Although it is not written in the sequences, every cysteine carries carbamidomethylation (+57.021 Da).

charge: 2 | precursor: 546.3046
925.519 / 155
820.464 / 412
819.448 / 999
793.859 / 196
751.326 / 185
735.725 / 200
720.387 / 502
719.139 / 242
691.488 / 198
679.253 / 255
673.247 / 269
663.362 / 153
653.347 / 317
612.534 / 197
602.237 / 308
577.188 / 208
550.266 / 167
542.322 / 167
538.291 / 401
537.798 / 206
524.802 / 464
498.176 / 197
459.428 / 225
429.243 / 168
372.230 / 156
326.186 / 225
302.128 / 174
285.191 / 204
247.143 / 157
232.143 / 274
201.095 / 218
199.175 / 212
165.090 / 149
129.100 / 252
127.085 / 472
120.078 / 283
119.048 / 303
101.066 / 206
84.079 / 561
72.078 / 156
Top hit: TK(+43.01)VGINGFGR (possible); (+43.01)-TKVGINGFGR (possible)
Same sequence; the site is what is uncertain.
Protein: Glyceraldehyde-3-phosphate dehydrogenase (L484_023933, W9R0D7)
Position in protein: 104-113
Peaks accounted for for the first candidate: 232.14: y2 +GR, 550.27: y5 +NGF, 663.36: y6 +I, 720.39: y7 +G, 819.45: y8 +V, 372.23: b3 +TK(+43.01)V, 429.24: b4 +G, 542.32: b5 +I, 537.80: parent-NH3^2+

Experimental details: The sample is from Morus alba. Sample details: material: suspension culture cells; extract: total protein, phenol extraction, tryptic digest. Digestion: trypsin. Spectra from 6550 iFunnel Q-TOF LC/MS, fragmentation method CID.